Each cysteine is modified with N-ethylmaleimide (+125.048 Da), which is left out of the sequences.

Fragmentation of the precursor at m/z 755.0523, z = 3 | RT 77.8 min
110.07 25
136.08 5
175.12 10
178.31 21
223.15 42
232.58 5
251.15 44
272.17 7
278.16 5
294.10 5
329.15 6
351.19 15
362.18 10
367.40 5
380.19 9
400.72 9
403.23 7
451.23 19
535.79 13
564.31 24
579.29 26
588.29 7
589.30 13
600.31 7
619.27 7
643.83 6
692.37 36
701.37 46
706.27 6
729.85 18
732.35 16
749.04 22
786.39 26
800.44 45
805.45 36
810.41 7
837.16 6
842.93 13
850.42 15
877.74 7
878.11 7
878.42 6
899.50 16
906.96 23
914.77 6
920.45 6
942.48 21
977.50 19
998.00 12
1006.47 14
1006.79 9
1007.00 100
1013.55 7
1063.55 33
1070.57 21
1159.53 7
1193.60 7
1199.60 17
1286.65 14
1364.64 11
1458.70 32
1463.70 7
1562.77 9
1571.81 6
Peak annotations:
110.07: H immonium
175.12: y1
223.15: a2
251.15: b2
329.15: int(EAQ)
351.19: y5^2
362.18: b3-H2O
380.19: b3
400.72: y6^2
403.23: b7^2
451.23: b4
535.79: y9^2
564.31: y4
579.29: b5
588.29: b11-H2O^2
600.31: y10^2
643.83: y11^2
692.37: b6
701.37: y5
729.85: y13^2
732.35: b14^2
749.04: precursor-H2O^3
786.39: y14^2
800.44: y6
805.45: b7
842.93: y15^2
850.42: b16^2
899.50: y7
906.96: b17^2
942.48: y17^2
977.50: b9
998.00: y18-H2O^2
1007.00: y18^2
1013.55: y8
1063.55: y19^2
1070.57: y9
1199.60: y10
1286.65: y11
1364.64: b13
1458.70: y13
1463.70: b14
1562.77: b15
Best match: HIEAQLIGDSEGNVVHLFER
Confidence in the match: 0.99
Modified residues: none
Backbone bonds with an ion: 17 of 19
Observed mass: 2262.135 Da
Order taken from the database: G8-D9, F18-E19

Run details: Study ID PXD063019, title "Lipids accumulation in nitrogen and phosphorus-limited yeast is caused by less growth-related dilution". Species in the dataset: Yarrowia lipolytica and Rhodotorula toruloides. The sample: strain: IFO0880; material: cells; method: label-free data-dependent acquisition, Orbitrap Fusion Lumos. Proteins were digested with trypsin. Fragmentation used: HCD.